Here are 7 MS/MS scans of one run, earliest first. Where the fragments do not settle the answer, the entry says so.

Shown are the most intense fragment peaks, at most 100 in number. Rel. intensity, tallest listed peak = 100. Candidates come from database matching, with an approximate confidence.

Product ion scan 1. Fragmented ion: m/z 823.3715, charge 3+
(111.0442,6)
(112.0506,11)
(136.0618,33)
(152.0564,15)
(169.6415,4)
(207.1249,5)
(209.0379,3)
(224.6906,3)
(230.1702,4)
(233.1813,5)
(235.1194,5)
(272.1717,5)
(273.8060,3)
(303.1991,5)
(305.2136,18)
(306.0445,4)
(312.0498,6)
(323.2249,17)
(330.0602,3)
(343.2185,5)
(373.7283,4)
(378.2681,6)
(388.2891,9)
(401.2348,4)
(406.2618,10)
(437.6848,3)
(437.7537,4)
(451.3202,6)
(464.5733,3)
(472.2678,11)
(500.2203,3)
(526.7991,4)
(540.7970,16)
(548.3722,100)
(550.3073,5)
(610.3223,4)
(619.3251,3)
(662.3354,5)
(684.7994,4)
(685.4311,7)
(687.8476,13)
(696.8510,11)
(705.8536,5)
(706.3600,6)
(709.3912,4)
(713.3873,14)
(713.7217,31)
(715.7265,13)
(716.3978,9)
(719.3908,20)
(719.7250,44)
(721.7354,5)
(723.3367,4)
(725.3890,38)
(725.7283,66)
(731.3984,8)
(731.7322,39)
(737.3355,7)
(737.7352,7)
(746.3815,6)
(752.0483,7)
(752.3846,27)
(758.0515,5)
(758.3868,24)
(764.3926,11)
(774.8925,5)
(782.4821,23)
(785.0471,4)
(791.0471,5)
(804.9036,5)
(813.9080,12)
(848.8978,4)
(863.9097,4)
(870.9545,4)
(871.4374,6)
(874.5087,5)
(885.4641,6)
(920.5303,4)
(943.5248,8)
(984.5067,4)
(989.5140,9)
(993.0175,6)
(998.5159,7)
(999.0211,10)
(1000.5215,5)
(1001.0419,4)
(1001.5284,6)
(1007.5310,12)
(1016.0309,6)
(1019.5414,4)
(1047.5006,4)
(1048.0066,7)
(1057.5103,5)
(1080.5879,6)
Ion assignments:
y2 548.37
y4 782.48
whole tag 305.21
b7-H3PO4 2+ 540.80
b6-H3PO4 2+ 472.27
b1 406.26
b6-H3PO4 943.52
y3 685.43
b7-H3PO4 1080.59
y1 451.32
a1 378.27
b5 874.51
y3 2+ 343.22
b5 2+ 437.75
b4 2+ 373.73
Leading candidate: [TMTpro]-TPSRQS[Phospho]HSSS[Phospho]S[Phospho]PHPK[TMTpro]
Confidence in the match: very low, 30%
Not ruled out: [TMTpro]-TPSRQS[Phospho]HS[Phospho]SSS[Phospho]PHPK[TMTpro], very low, 25%; [TMTpro]-TPSRQS[Phospho]HSS[Phospho]SS[Phospho]PHPK[TMTpro], very low, 20%; [TMTpro]-TPSRQS[Phospho]HS[Phospho]S[Phospho]SSPHPK[TMTpro], very low, 10%
These differ only in where the modification sits.

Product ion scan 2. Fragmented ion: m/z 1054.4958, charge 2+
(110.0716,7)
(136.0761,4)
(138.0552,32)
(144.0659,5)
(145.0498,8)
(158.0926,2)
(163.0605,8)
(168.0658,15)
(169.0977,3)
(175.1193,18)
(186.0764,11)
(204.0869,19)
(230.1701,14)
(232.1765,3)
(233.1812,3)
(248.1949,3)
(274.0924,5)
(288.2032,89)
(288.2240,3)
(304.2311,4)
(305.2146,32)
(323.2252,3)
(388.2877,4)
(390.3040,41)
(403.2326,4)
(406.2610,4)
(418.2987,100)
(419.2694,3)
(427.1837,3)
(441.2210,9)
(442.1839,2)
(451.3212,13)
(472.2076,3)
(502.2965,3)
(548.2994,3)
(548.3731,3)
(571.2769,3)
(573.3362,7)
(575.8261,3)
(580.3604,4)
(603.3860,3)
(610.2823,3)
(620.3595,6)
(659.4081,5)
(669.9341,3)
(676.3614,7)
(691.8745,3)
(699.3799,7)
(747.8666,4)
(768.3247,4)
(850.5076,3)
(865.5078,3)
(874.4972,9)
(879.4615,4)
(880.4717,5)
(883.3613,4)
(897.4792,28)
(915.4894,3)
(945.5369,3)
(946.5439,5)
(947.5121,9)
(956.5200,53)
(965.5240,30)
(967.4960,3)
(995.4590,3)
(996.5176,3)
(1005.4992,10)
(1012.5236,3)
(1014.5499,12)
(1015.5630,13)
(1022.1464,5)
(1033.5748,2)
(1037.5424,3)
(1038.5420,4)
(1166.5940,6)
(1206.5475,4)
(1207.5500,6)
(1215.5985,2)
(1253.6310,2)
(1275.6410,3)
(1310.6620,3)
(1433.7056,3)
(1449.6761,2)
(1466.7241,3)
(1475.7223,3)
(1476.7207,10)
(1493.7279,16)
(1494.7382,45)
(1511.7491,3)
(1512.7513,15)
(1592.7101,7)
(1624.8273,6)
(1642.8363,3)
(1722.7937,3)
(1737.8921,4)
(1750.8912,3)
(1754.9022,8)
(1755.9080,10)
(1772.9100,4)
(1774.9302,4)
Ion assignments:
b1 418.30
y2 288.20
a1 390.30
whole tag 305.21
y9-H3PO4 897.48
y1 175.12
b9-H3PO4 1014.55
b7 874.50
y5 573.34
y7-H3PO4 699.38
y12-H3PO4 M+1 1207.55
b8 M+1 946.54
b4 659.41
y12-H3PO4 1206.55
y3 403.23
y4 502.30
b8 945.54
y9 995.46
y1-NH3 158.09
Leading candidate: [TMTpro]-LPSGSGAAS[Phospho]PTGS[Phospho]AVDIR picked at isotope +1
Confidence in the match: high, 90%
Not ruled out: [TMTpro]-LPSGSGAAS[Phospho]PT[Phospho]GSAVDIR picked at isotope +1, very low, 5%
These differ only in where the modification sits.
Calculated monoisotopic mass: 2105.9720 Da | Share of listed intensity explained: 40% | Backbone bonds with an ion: 10 of 17 | Order not fixed by the main ion series: P2-G4, S5-A7, P10-S13

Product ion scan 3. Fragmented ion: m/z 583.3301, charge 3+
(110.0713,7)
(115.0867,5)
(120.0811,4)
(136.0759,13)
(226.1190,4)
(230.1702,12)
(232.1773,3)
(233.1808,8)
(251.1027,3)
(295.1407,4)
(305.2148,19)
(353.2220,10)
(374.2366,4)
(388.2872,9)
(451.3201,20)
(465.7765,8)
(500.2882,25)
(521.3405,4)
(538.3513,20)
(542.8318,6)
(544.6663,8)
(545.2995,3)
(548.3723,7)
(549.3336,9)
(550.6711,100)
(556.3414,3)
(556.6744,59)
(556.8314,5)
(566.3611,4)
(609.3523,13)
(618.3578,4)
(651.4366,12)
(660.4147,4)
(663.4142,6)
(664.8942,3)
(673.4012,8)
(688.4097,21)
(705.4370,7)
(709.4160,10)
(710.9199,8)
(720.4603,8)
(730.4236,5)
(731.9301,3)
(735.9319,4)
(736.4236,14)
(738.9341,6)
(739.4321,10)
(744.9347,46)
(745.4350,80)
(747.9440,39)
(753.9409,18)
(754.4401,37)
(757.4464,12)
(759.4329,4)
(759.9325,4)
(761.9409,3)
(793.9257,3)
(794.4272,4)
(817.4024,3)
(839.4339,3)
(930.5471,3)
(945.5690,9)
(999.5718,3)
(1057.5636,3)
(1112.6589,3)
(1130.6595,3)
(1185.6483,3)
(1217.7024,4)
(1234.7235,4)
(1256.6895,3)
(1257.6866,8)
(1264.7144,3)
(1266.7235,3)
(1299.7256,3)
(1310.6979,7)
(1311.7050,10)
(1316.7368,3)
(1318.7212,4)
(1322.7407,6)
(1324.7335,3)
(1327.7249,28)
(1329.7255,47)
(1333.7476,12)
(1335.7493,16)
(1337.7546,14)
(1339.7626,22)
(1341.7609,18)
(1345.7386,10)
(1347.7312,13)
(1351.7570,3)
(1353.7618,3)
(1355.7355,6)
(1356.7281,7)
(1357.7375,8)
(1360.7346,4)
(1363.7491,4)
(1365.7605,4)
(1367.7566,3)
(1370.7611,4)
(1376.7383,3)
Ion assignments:
precursor-H3PO4 3+ 550.67
b6-H3PO4 2+ 500.29
b3-NH3 688.41
y2 538.35
y1 451.32
whole tag 305.21
y3 651.44
b3 2+ 353.22
y6-H3PO4 945.57
b2 549.33
b5 2+ 465.78
y4-H3PO4 720.46
b3 705.44
b7-H3PO4 2+ 556.83
a2 521.34
imm(F) 120.08
b6-H3PO4 999.57
b7-H3PO4 1112.66
b5 930.55
Leading candidate: [TMTpro]-PFRPQS[Phospho]LSK[TMTpro]
Confidence in the match: very high, 98%
Calculated monoisotopic mass: 1746.9679 Da | Share of listed intensity explained: 26% | Backbone bonds with an ion: 6 of 8 | Order not fixed by the main ion series: P1-F2, P4-Q5

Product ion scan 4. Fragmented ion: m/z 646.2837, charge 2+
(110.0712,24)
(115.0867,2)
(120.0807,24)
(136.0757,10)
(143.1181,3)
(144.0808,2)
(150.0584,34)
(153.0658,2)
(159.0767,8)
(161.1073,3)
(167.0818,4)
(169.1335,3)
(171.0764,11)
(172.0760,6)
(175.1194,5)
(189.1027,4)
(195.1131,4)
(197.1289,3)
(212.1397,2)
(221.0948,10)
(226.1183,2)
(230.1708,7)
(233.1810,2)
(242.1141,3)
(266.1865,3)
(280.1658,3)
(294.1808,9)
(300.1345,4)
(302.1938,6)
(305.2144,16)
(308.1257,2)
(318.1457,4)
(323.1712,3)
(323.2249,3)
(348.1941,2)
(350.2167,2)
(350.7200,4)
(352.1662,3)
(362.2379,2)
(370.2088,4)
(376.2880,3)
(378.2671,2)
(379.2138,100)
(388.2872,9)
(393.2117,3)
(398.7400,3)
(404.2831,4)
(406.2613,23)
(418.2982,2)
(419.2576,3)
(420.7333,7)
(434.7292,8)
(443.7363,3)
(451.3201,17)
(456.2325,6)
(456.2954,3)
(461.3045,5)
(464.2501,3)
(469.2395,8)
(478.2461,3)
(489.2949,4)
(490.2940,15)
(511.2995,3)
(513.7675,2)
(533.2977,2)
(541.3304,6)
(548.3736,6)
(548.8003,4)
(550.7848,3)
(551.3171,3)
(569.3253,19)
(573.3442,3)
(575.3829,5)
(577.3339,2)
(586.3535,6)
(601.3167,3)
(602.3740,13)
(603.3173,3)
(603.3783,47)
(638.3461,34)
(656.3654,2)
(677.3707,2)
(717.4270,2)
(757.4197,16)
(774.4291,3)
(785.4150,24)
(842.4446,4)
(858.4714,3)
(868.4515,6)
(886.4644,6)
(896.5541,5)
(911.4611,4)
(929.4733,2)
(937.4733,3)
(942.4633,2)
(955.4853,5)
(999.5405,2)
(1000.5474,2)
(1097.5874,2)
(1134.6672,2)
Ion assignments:
y1 150.06
b3-H3PO4 638.35
b4-H3PO4 785.42
imm(F) 120.08
b1 406.26
b2 569.33
whole tag 305.21
imm(Y) 136.08
y2 221.09
a2 541.33
b5-H3PO4 886.46
b2-H2O 551.32
a1 378.27
y3 308.13
Leading candidate: [TMTpro]-TYS[Phospho]FTSAM
Confidence in the match: high, 90%
Not ruled out: [TMTpro]-TYSFT[Phospho]SAM, very low, 5%
These differ only in where the modification sits.
Calculated monoisotopic mass: 1290.5528 Da | Share of listed intensity explained: 29% | Backbone bonds with an ion: 5 of 7 | Order not fixed by the main ion series: S3-T5

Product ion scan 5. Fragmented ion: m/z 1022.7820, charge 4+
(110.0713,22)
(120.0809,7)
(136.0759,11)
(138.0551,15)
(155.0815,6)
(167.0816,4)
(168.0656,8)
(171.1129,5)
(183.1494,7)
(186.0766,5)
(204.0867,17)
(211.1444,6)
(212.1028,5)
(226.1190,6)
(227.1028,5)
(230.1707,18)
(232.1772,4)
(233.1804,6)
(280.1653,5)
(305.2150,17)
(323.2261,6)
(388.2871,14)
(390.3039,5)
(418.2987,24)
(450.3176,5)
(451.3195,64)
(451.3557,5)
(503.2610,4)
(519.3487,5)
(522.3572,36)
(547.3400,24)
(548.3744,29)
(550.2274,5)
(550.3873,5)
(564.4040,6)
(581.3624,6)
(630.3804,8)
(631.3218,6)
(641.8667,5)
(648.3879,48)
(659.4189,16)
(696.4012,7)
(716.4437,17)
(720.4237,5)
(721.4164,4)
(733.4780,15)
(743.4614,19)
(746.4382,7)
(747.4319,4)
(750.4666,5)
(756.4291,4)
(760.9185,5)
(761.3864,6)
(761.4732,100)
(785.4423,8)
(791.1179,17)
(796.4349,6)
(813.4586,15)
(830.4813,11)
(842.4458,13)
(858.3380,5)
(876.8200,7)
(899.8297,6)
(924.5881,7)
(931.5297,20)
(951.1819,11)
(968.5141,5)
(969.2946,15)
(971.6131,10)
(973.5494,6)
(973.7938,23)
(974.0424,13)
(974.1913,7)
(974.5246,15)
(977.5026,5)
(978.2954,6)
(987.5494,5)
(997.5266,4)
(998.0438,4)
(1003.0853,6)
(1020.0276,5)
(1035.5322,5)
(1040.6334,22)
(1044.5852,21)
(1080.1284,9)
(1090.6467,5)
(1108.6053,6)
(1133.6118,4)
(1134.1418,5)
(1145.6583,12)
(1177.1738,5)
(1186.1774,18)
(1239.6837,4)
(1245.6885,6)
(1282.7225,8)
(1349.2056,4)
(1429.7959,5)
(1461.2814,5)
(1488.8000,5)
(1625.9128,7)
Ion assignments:
b4 761.47
y1 451.32
b3 648.39
y2 522.36
b2 547.34
b1 418.30
imm(H) 110.07
b7-H3PO4 1040.63
y6 931.53
b4-H2O 743.46
y16 2+ 1186.18
y4 716.44
y16 3+ 791.12
whole tag 305.22
y3 659.42
a4 733.48
y12 2+ 813.46
y8 1145.66
y5 830.48
b6 971.61
y14 2+ 1080.13
y9 1282.72
b3-H2O 630.38
int PDTK[TMTpro] 746.44
imm(F) 120.08
int LP-CO 183.15
y12 1625.91
y19 3+ 876.82
int LP 211.14
int PG 155.08
y14 3+ 720.42
y16-H2O 2+ 1177.17
y9 2+ 641.87
a1 390.30
y10 1429.80
int EP 227.10
a2 519.35
precursor-H3PO4 4+ 998.04
y11-NH3 2+ 756.43
Leading candidate: [TMTpro]-LETLPLS[Phospho]PGS[Phospho]GAEPDTK[TMTpro]PVFHTLTNGHAK[TMTpro] picked at isotope +1
Confidence in the match: high, 95%
Calculated monoisotopic mass: 4086.1050 Da | Share of listed intensity explained: 57% | Backbone bonds with an ion: 18 of 28 | Order not fixed by the main ion series: P5-L6, S7-S10, G11-E13, P14-D15, T16-K17, P18-V19, T22-L23

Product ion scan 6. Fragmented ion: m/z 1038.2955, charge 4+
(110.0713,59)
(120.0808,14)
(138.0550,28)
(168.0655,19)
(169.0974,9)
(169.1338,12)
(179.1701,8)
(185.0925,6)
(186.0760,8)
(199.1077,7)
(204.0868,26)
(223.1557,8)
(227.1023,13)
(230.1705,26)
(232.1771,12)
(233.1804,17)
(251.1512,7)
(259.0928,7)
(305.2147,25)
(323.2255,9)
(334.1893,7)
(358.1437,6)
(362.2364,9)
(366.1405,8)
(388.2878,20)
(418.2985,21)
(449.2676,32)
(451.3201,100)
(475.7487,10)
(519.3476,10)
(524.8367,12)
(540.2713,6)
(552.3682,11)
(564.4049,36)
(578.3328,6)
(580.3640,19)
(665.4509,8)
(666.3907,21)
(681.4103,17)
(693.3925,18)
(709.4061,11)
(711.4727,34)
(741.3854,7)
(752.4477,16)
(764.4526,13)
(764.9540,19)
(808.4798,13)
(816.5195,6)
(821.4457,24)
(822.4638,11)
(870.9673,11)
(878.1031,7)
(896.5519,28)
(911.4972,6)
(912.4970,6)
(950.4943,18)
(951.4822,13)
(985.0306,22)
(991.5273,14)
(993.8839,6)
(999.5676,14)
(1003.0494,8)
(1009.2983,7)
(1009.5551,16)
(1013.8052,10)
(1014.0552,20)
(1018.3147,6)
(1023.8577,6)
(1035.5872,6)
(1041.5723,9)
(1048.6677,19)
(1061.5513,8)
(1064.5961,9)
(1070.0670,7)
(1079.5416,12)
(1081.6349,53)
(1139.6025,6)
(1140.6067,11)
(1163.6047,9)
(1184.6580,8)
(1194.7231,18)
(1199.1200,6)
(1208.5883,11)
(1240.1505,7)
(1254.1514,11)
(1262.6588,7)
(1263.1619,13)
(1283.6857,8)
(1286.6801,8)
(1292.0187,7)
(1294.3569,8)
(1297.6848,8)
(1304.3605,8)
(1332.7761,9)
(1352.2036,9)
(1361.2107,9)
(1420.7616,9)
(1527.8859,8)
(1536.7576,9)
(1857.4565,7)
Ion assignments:
y1 451.32
imm(H) 110.07
y7 1081.63
y2 564.40
y3 711.47
b2 449.27
y5 896.55
whole tag 305.21
b5 821.45
b13 2+ 985.03
y9 2+ 666.39
y11 2+ M+1 764.95
y8 1194.72
b4 693.39
b6 950.49
imm(F) 120.08
y11 2+ 764.45
b19-H3PO4 2+ M+1 1263.16
b7 1079.54
b8 1208.59
b1 362.24
y7-NH3 1064.60
b12 1536.76
y11 1527.89
b19-H3PO4 2+ 1262.66
b15-H3PO4 2+ 1070.07
int PVH 334.19
Leading candidate: [TMTpro]-GSPFQEEEGSALK[TMTpro]TS[Phospho]WAGAPVHLGQGQFLK[TMTpro] picked at isotope +1
Confidence in the match: moderate, 70%
Not ruled out: [TMTpro]-GSPFQEEEGSALK[TMTpro]T[Phospho]SWAGAPVHLGQGQFLK[TMTpro] picked at isotope +1, very low, 20%; [TMTpro]-GSPFQEEEGS[Phospho]ALK[TMTpro]TSWAGAPVHLGQGQFLK[TMTpro] picked at isotope +1, very low, 5%
These differ only in where the modification sits.

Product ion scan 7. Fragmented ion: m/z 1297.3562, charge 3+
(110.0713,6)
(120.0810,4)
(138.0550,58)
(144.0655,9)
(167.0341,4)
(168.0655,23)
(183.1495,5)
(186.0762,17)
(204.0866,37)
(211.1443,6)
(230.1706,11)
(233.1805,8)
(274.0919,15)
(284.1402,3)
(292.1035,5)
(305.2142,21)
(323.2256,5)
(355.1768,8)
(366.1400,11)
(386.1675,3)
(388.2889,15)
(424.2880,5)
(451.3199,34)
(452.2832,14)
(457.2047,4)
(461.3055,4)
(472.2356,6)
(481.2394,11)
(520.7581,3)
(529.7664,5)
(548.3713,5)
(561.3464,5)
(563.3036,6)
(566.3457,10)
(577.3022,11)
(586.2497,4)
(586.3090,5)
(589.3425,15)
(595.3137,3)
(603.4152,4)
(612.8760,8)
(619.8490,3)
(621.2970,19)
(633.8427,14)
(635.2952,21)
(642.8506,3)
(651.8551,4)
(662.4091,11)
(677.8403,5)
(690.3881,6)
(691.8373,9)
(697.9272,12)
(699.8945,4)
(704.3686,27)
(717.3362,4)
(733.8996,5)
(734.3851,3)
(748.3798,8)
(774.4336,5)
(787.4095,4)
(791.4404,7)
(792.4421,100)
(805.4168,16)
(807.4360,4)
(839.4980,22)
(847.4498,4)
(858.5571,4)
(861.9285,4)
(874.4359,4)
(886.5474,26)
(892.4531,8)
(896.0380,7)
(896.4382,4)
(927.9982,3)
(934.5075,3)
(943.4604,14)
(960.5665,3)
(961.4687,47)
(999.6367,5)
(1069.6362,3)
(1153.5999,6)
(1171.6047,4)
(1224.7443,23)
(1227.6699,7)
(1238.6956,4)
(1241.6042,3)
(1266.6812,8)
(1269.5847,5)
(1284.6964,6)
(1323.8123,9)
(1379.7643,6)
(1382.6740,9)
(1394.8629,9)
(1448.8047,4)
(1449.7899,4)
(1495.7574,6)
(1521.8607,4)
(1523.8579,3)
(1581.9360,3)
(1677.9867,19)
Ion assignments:
y4 792.44
b6-H3PO4 961.47
y1 451.32
b3 704.37
int PWAVK[TMTpro] 886.55
y5 1224.74
y9 2+ 839.50
whole tag 305.21
b8 2+ 635.30
y9 1677.99
b4 805.42
b2 589.34
b1 452.28
y7 2+ 697.93
y6 2+ 662.41
b6-H3PO4 2+ 481.24
y2 566.35
y7 1394.86
y6 1323.81
b9 2+ 691.84
b9 1382.67
int PWA 355.18
y5 2+ 612.88
b5 892.45
b10 2+ 748.38
y10 2+ 896.04
int PL 211.14
b10 1495.76
b9-H3PO4 1284.70
imm(H) 110.07
b8-H3PO4 2+ 586.31
b7-H3PO4 2+ 529.77
a1 424.29
a2 561.35
int PL-CO 183.15
y4-H2O 774.43
b8 1269.58
imm(F) 120.08
b5-H2O 874.44
int AVK[TMTpro] 603.42
b13-H2O 2+ 861.93
b4-H2O 787.41
b8-H3PO4 1171.60
y11 2+ 960.57
int PW 284.14
b9-H3PO4 2+ 642.85
Leading candidate: [TMTpro]-FHDTSS[Phospho]PLLISGTSAAELPWAVK[TMTpro]PEDK[TMTpro] picked at isotope +1
Confidence in the match: very high, 98%
Calculated monoisotopic mass: 3888.0532 Da | Share of listed intensity explained: 58% | Backbone bonds with an ion: 17 of 26 | Order not fixed by the main ion series: S6-L8, S11-A16, P19-W20, P24-E25

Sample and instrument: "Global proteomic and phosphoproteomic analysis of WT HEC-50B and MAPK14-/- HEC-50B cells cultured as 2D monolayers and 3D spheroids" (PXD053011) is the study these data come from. Biological source: Homo sapiens. The sample: strain: HEC-50B; material: cells; time: 12 days culture; extract: phosphopeptides (Fe-NTA enrichment); mixed conditions: wild type and MAPK14 knockout, 2D monolayer and 3D spheroid; fraction: 2. The proteins were cleaved with trypsin. MS/MS on Orbitrap Exploris 480, fragmentation by HCD.